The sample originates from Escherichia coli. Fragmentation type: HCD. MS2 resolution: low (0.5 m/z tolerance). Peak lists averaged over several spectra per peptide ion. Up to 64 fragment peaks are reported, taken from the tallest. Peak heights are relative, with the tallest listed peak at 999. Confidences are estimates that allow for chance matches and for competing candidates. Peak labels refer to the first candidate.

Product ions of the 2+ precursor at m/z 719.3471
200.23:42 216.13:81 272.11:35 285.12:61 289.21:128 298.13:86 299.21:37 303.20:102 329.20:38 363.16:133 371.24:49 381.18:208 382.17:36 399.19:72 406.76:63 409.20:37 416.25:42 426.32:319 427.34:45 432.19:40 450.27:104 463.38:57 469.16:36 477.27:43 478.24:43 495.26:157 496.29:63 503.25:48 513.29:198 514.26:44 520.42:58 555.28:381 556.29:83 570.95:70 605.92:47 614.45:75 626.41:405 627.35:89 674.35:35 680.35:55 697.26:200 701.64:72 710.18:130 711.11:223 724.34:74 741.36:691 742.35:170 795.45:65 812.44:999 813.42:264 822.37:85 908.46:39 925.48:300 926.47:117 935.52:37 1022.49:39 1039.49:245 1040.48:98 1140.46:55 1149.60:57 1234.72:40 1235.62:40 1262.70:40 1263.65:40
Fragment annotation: 289.21 y2, 426.32 y3, 555.28 y4, 741.36 y5, 812.44 y6, 406.76 y6^2, 925.48 y7, 463.38 y7^2, 1039.49 y8, 520.42 y8^2, 570.95 y9^2, 614.45 y10^2, 298.13 b3, 399.19 b4, 513.29 b5, 626.41 b6, 697.26 b7, 1149.60 b10, 1263.65 b11, 272.11 y2-NH3, 409.20 y3-NH3, 724.34 y5-NH3, 795.45 y6-NH3, 908.46 y7-NH3, 1022.49 y8-NH3, 381.18 b4-H2O, 495.26 b5-H2O, 680.35 b7-NH3, 371.24 a4, 710.18 p-H2O^2, 427.34 y3+i, 514.26 b5+i, 556.29 y4+i, 627.35 b6+i, 742.35 y5+i, 813.42 y6+i, 926.47 y7+i, 1040.48 y8+i
Possible sequences:
* Q(-17.03)VSTNLAWEHNR (99%)
Theoretical neutral mass: 1436.6797 Da
Bond coverage: 10 of 11
From protein: Agmatinase (speB, P60651)
Protein's organism: Escherichia coli
Order not shown by the fragments: Q1-V2